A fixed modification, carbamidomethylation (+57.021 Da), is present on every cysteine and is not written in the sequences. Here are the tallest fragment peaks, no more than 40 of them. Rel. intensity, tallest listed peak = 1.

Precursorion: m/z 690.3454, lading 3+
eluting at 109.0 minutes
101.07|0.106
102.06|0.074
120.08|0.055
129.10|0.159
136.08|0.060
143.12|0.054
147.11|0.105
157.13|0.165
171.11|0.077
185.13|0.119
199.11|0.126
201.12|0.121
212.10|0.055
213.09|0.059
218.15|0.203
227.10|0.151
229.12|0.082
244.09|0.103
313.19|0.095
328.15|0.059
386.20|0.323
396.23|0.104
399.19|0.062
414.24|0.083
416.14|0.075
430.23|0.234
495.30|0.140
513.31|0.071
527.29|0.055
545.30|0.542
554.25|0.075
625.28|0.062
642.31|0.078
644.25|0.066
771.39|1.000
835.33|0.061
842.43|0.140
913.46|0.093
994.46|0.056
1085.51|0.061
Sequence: ALQTVDLNEGDAAPEPTEAK (prob. 99%)
Modified residues: none
Molecular formula: C87H141N23O35
Calculated mass: 2067.9960 Da
Error: +8.8 ppm
Bond coverage: 11 of 19
From protein: Breast carcinoma-amplified sequence 1 (BCAS1, O75363)
Position in protein: 412-431
Organism: Homo sapiens
Precursor neutral mass: 2068.014 Da
Order not shown by the fragments: A1-L2, D6-E9, G10-D11, P14-E15, P16-E18
Annotated peaks: 101.07 (immonium Q) | 102.06 (immonium E) | 129.10 (y1-H2O) | 147.11 (y1) | 157.13 (a2) | 171.11 (PT-CO internal) | 185.13 (b2) | 199.11 (PT internal) | 201.12 (y2-NH3) | 218.15 (y2) | 227.10 (PE internal) | 229.12 (DL internal) | 244.09 (NE internal) | 313.19 (b3) | 328.15 (EPT internal) | 386.20 (y7 2+) | 396.23 (b4-H2O) | 399.19 (PTEA internal) | 414.24 (b4) | 416.14 (NEGD internal) | 430.23 (y4-H2O) | 495.30 (b5-H2O) | 513.31 (b5) | 527.29 (y5-H2O) | 545.30 (y5) | 554.25 (PEPTE internal) | 625.28 (PEPTEA internal) | 771.39 (y7) | 842.43 (y8) | 913.46 (y9) | 1085.51 (y11)

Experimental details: Species: Homo sapiens. Sample conditions: material: colorectal tissue, microdissected cells (FFPE); clinical group: adenoma. Dissociation method: HCD.